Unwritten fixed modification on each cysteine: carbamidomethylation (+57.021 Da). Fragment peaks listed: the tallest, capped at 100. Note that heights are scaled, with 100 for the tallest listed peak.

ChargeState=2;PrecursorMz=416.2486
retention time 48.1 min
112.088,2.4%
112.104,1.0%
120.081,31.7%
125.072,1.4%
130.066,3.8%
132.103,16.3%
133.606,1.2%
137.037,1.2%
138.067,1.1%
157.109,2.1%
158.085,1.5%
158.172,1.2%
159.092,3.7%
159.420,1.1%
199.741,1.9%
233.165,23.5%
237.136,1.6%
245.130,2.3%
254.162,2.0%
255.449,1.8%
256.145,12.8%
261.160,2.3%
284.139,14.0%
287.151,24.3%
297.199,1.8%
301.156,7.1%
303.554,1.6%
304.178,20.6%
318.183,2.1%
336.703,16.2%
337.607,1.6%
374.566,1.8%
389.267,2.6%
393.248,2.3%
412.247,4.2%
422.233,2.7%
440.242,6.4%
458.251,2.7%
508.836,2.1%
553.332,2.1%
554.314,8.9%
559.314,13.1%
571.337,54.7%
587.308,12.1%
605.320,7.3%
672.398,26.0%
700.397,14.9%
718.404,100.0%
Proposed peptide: LFRPWL, medium, 70%
Observed mass: 830.483 Da
Peak labels:
- 132.103: y1 +L
- 318.183: y2 +W
- 571.337: y4 +RP
- 718.404: y5 +F
- 261.160: b2 +LF
- 700.397: b5 +RPW
- 554.314: y4-NH3
- 233.165: a2
- 389.267: a3
- 672.398: a5
- 254.162: internal RP
- 256.145: internal PW-CO
- 284.139: internal PW
- 304.178: internal FR
- 440.242: internal RPW
- 587.308: internal FRPW
- 112.088: R-NH3 immonium
- 120.081: F immonium
- 159.092: W immonium

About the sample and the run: The sample comes from Homo sapiens. Fragmentation was done with HCD.